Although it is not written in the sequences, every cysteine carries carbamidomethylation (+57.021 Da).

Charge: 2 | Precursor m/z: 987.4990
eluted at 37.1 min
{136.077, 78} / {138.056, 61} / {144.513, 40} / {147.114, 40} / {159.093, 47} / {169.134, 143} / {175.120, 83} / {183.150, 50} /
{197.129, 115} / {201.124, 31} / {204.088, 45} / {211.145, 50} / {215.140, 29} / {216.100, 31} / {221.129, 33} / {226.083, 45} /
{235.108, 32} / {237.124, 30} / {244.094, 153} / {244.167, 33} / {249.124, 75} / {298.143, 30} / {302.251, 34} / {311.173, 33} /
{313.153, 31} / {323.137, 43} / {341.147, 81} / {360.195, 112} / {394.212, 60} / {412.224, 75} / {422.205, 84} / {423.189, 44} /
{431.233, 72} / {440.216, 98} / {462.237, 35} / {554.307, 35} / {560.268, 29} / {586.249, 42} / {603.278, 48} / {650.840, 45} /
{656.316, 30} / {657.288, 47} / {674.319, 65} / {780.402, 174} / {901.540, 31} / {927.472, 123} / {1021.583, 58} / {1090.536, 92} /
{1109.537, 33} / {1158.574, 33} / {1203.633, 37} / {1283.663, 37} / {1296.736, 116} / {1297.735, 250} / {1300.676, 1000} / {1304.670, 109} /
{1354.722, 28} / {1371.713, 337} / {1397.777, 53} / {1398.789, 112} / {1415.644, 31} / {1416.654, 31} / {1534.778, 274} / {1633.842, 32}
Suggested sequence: ENPVYAPLYFPEELHR - high
Molecular formula: C93H132N22O26
Calculated monoisotopic mass: 1972.9683 Da
Cleavages seen: 10 of 15
From protein: Heme oxygenase 1 (HMOX1, A0A9L0R3K7)
Species: Equus caballus
Observed mass: 1972.983 Da
Order not shown by the fragments: E1-N2, P7-L8, P11-E12, E13-H15
Fragment annotation: y1 (175.120), y4 (554.307), y6 (780.402), y7 (927.472), y8 (1090.536), y10 (1300.676), y10 2+ (650.840), y11 (1371.713), y12 (1534.778), y13 (1633.842), b2 (244.094), b3 (341.147), b4 (440.216), b5 (603.278), b6 (674.319), b2-H2O (226.083), b3-H2O (323.137), b4-H2O (422.205), b4-NH3 (423.189), b5-NH3 (586.249), b6-NH3 (657.288), a2 (216.100), a3 (313.153), a4 (412.224), internal PV-CO (169.134), internal PL-CO (183.150), internal PV (197.129), internal PL (211.145), internal YA (235.108), internal NPV (311.173), internal PVY (360.195), internal PVYA (431.233), immonium Y (136.077)

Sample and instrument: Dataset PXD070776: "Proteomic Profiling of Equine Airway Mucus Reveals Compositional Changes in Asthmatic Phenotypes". The biological source of the sample is Equus caballus. Sample conditions: material: airway mucus from bronchoalveolar lavage fluid; extract: Alcian Blue precipitated mucus pellet, FASP tryptic digest. Proteins were digested with trypsin. Instrument = Q Exactive HF; fragmentation = HCD.